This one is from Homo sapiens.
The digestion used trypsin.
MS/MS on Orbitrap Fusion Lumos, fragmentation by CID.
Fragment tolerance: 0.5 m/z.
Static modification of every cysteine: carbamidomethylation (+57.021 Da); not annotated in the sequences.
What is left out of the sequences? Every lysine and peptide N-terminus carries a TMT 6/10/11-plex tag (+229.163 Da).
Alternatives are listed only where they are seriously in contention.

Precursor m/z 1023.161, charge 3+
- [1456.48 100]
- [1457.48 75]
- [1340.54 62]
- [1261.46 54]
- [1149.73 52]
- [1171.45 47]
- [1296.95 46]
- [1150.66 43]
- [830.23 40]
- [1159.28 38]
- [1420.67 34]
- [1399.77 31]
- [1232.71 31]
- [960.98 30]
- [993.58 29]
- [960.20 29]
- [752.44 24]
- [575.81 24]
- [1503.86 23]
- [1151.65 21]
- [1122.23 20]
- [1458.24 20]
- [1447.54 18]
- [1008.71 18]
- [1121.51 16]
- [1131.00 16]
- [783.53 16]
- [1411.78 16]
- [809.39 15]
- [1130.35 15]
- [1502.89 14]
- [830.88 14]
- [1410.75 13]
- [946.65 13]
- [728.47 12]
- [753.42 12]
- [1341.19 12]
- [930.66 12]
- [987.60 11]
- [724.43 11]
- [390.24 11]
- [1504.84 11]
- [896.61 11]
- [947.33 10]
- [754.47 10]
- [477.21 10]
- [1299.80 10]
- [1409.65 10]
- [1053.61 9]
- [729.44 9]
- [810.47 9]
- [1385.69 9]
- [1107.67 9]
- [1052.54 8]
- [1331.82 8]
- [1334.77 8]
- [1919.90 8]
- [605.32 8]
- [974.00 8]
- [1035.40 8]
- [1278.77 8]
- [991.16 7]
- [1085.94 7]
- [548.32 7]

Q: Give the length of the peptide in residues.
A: The peptide has 28 residues.

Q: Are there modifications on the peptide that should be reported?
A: No.

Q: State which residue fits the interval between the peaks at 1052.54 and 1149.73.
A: The residue mass of proline (P) is 97.05, which matches the gap of 97.19.

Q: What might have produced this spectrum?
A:
#1 CSAGFGPESSAERPAGQPPGAVPCAQPR [0.99]

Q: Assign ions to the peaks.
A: 390.24 b1; 477.21 b2; 548.32 b3; 605.32 b4; 724.43 a5; 728.47 y6; 752.44 b5; 753.42 b5 isotope; 783.53 b13^2; 809.39 b6; 810.47 b6 isotope; 830.23 y16^2; 960.20 b17^2; 1008.71 b18^2; 1035.40 b8; 1052.54 y10; 1085.94 b20^2; 1130.35 y22^2; 1149.73 y11; 1150.66 y11 isotope; 1334.77 y13; 1409.65 b12; 1447.54 b27^2; 1502.89 y15

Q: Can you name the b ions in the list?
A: b1, b2, b3, b4, b5, b6, b8, b12, b13, b17, b18, b20 and b27.

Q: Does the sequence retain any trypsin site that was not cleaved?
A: Zero missed sites.

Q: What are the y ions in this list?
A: y6, y10, y11, y13, y15, y16 and y22.